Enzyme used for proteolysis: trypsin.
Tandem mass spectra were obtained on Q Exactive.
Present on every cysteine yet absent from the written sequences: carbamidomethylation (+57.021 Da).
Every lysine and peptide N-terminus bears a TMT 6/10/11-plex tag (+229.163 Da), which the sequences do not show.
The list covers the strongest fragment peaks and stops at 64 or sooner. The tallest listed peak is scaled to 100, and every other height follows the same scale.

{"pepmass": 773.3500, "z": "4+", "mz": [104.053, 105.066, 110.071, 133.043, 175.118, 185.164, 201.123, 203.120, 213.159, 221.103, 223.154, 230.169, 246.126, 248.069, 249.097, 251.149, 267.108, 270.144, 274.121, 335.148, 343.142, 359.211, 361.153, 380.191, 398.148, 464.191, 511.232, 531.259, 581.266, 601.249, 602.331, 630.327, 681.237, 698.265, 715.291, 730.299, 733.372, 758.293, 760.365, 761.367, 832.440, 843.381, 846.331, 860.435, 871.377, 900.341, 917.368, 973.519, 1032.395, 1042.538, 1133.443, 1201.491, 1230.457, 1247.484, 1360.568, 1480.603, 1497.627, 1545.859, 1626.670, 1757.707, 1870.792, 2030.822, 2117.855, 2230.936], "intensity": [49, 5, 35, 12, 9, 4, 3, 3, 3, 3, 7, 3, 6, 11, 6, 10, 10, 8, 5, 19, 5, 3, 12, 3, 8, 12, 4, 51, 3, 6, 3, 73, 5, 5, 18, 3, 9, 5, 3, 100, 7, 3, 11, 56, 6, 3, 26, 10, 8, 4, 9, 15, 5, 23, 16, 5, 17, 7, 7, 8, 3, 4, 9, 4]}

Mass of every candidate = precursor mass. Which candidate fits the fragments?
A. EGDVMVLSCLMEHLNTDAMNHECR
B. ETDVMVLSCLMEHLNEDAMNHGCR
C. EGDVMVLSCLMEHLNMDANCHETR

Answer: A
Matched ions (b and y): 24 for A, 3 for B and 17 for C.

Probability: 0.99
Labelled peaks:
- 175.118: y1
- 335.148: y2
- 464.191: y3
- 601.249: y4
- 715.291: y5
- 846.331: y6
- 917.368: y7
- 1032.395: y8
- 1133.443: y9
- 1247.484: y10
- 1360.568: y11
- 1497.627: y12
- 1626.670: y13
- 1757.707: y14
- 1870.792: y15
- 2030.822: y16
- 2117.855: y17
- 2230.936: y18
- 359.211: b1
- 531.259: b3
- 630.327: b4
- 761.367: b5
- 860.435: b6
- 973.519: b7
- 698.265: y5-17
- 900.341: y7-17
- 1230.457: y10-17
- 1480.603: y12-17
- 1042.538: b8-18
- 602.331: a4
- 733.372: a5
- 832.440: a6
- 185.164: internal VL-28
- 201.123: internal LS
- 213.159: internal VL
- 223.154: internal HL-28
- 246.126: internal CL-28
- 248.069: internal SC
- 249.097: internal EH-18
- 251.149: internal HL
- 267.108: internal EH
- 274.121: internal CL
- 343.142: internal LSC-18
- 361.153: internal LSC
- 380.191: internal EHL
- 398.148: internal MEH
- 511.232: internal LMEH
- 104.053: M immonium
- 110.071: H immonium
- 133.043: C(cam) immonium
- 230.169: cleaved tag